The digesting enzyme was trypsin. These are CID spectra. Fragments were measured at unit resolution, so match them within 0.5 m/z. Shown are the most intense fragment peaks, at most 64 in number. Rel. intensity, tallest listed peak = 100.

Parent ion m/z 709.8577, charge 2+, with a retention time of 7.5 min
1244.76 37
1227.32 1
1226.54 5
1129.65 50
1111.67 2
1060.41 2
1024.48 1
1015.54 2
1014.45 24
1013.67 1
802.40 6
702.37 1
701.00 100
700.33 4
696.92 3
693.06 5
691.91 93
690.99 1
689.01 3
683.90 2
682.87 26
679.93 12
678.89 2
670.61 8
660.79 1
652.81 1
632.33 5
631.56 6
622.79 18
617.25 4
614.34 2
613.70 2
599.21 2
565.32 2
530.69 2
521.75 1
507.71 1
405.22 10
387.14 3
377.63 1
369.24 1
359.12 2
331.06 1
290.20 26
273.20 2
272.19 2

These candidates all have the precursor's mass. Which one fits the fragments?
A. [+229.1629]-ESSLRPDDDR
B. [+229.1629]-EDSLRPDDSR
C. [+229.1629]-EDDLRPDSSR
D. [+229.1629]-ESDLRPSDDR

Answer A: [+229.1629]-ESSLRPDDDR. Counting the matched b and y ions gives 14 for A, 7 for B, 6 for C and 11 for D.

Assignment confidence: 99%
Peaks accounted for: 272.19: y2-18 | 273.20: y2-17 | 290.20: y2 | 359.12: b1 | 405.22: y3 | 617.25: y5 | 622.79: b9(2+) | 701.00: prec-18(2+) | 802.40: b5 | 1014.45: b7 | 1015.54: b7 iso1 | 1111.67: b8-18 | 1129.65: b8 | 1226.54: b9-18 | 1244.76: b9